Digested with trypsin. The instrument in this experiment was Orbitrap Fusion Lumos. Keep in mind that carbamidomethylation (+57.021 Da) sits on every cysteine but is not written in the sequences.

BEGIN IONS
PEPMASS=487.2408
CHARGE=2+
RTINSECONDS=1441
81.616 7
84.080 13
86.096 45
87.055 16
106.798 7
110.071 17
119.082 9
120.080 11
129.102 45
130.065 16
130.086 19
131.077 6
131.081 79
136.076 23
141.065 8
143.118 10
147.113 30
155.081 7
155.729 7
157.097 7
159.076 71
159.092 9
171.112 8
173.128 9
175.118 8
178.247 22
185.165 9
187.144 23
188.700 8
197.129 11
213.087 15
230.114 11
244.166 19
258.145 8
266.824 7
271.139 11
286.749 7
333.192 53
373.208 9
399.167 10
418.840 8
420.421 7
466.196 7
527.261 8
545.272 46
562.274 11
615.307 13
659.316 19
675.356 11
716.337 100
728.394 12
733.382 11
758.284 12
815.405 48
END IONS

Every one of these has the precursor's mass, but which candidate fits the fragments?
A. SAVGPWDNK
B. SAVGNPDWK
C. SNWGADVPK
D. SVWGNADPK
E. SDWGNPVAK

Final answer: B, SAVGNPDWK. b and y ions with a match: 6 for A, 8 for B, 2 for C, 2 for D and 1 for E.

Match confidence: 99%
What each peak is: 147.113 is y1 | 333.192 is y2 | 545.272 is y4 | 659.316 is y5 | 716.337 is y6 | 815.405 is y7 | 159.076 is b2 | 258.145 is b3 | 129.102 is y1-H2O | 130.086 is y1-NH3 | 527.261 is y4-H2O | 141.065 is b2-H2O | 131.081 is a2 | 143.118 is internal AV-CO | 157.097 is internal VG | 171.112 is internal AV | 213.087 is internal PD | 271.139 is internal VGN | 399.167 is internal PDW | 84.080 is imm. K-NH3 | 87.055 is imm. N | 159.092 is imm. W